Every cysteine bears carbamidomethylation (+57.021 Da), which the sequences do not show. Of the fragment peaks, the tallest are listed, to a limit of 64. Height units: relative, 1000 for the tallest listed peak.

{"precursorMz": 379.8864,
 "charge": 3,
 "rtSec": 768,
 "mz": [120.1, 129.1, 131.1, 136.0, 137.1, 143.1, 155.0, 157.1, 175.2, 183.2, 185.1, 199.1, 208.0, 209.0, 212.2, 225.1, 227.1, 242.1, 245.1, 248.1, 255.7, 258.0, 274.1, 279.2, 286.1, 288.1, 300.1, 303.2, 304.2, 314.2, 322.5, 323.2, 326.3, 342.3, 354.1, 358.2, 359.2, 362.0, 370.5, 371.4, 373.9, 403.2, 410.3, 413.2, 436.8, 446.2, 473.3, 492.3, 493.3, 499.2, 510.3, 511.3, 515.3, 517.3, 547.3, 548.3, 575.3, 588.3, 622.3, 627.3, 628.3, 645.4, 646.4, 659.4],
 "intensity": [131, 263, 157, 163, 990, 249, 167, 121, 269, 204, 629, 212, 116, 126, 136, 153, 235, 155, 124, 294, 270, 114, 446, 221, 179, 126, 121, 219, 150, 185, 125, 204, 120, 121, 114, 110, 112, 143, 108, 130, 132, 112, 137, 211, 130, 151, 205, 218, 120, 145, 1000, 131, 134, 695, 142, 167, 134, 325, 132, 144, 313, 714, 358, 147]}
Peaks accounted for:
y1+ 185.1
y2+ 300.1
y3+ 413.2
y4+ 510.3
y4++ 255.7
y7++ 436.8
b4+ 492.3
b5+ 628.3
b2-H2O+ 248.1
y4+ iso1 511.3
Peptide: K[Label:13C(6)15N(2)]EPEK[Label:13C(6)15N(2)]PIDR[Label:13C(6)15N(4)]
Confidence in the match: secure
Modifications: a heavy SILAC label on K1, a heavy SILAC label on K5 and a heavy SILAC label on R9; Theoretical neutral mass: 1136.6400 Da; Precursor error: -2.3 ppm; Cleavages seen: 6 of 8; Species: Homo sapiens; Neutral mass: 1136.637 Da; Residues the ladder does not order: K1-E2, P3-E4

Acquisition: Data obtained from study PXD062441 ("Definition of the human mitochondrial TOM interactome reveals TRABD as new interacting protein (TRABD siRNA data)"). Sample from Homo sapiens. Experimental condition: strain: HEK293 Flp-In T-REx; material: whole cell lysate; medium: SILAC DMEM high glucose with 10% dialyzed FBS; time: 72 h after siRNA transfection; silac mix: TRABD siRNA versus non-targeting siRNA. The protein sample was treated with trypsin for digestion. For these measurements the instrument was Orbitrap Ascend and fragmentation was done by HCD. The fragment scans are low resolution (about ±0.5 m/z).